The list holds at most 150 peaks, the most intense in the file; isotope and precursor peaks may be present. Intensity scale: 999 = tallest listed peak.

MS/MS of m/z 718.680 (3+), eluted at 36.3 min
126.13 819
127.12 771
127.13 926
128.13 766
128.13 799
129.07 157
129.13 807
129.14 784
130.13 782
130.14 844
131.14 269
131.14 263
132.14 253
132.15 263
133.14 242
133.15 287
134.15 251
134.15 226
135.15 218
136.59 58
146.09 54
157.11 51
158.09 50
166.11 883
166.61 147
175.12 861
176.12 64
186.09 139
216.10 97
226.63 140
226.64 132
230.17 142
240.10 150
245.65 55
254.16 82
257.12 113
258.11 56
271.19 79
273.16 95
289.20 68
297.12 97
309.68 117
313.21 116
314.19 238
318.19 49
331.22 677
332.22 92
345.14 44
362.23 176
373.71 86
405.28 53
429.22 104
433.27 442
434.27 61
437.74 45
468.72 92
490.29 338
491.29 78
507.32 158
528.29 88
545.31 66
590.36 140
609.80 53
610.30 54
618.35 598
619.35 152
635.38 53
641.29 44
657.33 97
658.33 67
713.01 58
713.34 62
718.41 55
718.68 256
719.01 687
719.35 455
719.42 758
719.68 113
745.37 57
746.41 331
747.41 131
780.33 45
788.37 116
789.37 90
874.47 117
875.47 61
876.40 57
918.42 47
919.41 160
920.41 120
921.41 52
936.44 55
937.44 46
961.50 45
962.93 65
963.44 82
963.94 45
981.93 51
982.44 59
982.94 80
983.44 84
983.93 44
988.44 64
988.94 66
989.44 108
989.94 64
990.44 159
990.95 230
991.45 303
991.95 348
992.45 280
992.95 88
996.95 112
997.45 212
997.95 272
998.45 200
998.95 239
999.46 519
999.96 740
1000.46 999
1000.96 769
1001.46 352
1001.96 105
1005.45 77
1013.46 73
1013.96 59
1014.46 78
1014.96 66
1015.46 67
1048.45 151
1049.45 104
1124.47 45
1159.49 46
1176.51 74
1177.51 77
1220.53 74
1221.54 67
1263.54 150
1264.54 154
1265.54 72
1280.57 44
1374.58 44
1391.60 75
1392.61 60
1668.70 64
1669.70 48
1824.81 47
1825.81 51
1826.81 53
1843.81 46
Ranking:
1. (+304.21)-GAGQQQSQEMMEVDRR [near certain]
Formula: C79[13C]7H145N27[15N]2O31S2
Theoretical neutral mass: 2153.0278 Da
Intensity explained: 62%
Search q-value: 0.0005
From protein: Protein phosphatase 1 regulatory subunit 7 (Ppp1r7, Q3UM45)
Location: 6-21
Residues whose order the peaks leave open: Q8-E9, M10-E12, V13-D14
Peak labels: 175.12 is y1 +R | 331.22 is y2 +R | 166.11 is y2 2+ | 545.31 is y4 +VD | 273.16 is y4 2+ | 936.44 is y7 +MME | 468.72 is y7 2+ | 1280.57 is y10 +SQE | 362.23 is b1 +(+304.21)-G | 433.27 is b2 +A | 490.29 is b3 +G | 618.35 is b4 +Q | 746.41 is b5 +Q | 874.47 is b6 +Q | 961.50 is b7 +S | 157.11 is y1-H2O | 158.09 is y1-NH3 | 313.21 is y2-H2O | 314.19 is y2-NH3 | 429.22 is y3-NH3 | 528.29 is y4-NH3 | 657.33 is y5-NH3 | 788.37 is y6-NH3 | 918.42 is y7-H2O | 919.41 is y7-NH3 | 1048.45 is y8-NH3 | 1176.51 is y9-NH3 | 1263.54 is y10-NH3 | 1391.60 is y11-NH3 | 405.28 is a2 | 590.36 is a4 | 718.41 is a5 | 713.01 is precursor-NH3 3+ | 718.68 is precursor 3+ | 129.07 is internal-AG | 186.09 is internal-GQ | 216.10 is internal-QS | 240.10 is internal-QE-H2O | 257.12 is internal-QQ | 258.11 is internal-QE | 345.14 is internal-SQE | 126.13 is tag reporter | 127.12 is tag reporter | 127.13 is tag reporter | 128.13 is tag reporter | 128.13 is tag reporter | 129.13 is tag reporter | 129.14 is tag reporter | 130.13 is tag reporter | 130.14 is tag reporter | 131.14 is tag reporter | 131.14 is tag reporter | 132.14 is tag reporter | 132.15 is tag reporter | 133.14 is tag reporter | 133.15 is tag reporter | 134.15 is tag reporter | 134.15 is tag reporter | 135.15 is tag reporter | 166.61 is y2 2+ isotope | 176.12 is y1 isotope | 332.22 is y2 isotope | 434.27 is b2 isotope | 491.29 is b3 isotope | 619.35 is b4 isotope | 658.33 is y5-NH3 isotope | 713.34 is precursor-NH3 3+ isotope | 747.41 is b5 isotope | 789.37 is y6-NH3 isotope | 875.47 is b6 isotope | 920.41 is y7-NH3 isotope | 937.44 is y7 isotope | 1049.45 is y8-NH3 isotope | 1177.51 is y9-NH3 isotope | 1264.54 is y10-NH3 isotope | 1265.54 is y10-NH3 2nd isotope | 1392.61 is y11-NH3 isotope

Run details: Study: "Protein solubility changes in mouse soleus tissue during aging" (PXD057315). The biological source of the sample is Mus musculus. Experimental condition: run type: fraction series; material: soleus muscle; fraction: 30. Proteins were digested with trypsin. Fragmentation: HCD; instrument: Orbitrap Exploris 480.